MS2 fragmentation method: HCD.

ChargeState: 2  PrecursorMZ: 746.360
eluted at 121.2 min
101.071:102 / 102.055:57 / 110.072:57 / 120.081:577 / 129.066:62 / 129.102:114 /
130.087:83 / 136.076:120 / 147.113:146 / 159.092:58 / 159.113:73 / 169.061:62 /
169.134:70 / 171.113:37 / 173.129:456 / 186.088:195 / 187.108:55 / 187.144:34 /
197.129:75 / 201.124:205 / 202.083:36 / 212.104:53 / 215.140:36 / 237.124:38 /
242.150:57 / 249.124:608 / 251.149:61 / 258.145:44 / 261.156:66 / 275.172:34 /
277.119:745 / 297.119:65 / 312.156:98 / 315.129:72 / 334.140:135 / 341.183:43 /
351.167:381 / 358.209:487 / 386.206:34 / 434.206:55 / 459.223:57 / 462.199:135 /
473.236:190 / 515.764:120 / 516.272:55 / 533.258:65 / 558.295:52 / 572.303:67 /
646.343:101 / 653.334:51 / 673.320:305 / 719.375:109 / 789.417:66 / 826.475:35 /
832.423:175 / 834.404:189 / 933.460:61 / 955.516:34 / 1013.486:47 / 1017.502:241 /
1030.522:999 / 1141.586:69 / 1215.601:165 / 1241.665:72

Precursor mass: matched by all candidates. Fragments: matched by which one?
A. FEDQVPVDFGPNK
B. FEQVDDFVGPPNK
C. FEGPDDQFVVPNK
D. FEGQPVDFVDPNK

D; FEGQPVDFVDPNK.

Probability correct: 0.99
Ion assignments:
y(9)	1030.522
b(2)	277.119
a(2)	249.124
imm(F)	120.081
y(3)	358.209
internal PVDFVD	673.320
internal GQ	186.088
y(4)	473.236
y(7)	834.404
y(11)	1215.601
y(1)	147.113
b(4)	462.199
b(3)	334.140
y(9)(2+)	515.764
y(1)-H2O	129.102
y(6)	719.375
imm(Q)	101.071
internal PVD	312.156
y(1)-NH3	130.087
internal PV	197.129
internal EGQ	315.129
internal PV-CO	169.134
y(5)	572.303
y(2)	261.156
internal EGQ-H2O	297.119
y(8)	933.460
internal PVDF	459.223
imm(E)	102.055
a(4)	434.206
internal PN	212.104
internal PVDFV	558.295
y(9)-NH3	1013.486
y(3)-NH3	341.183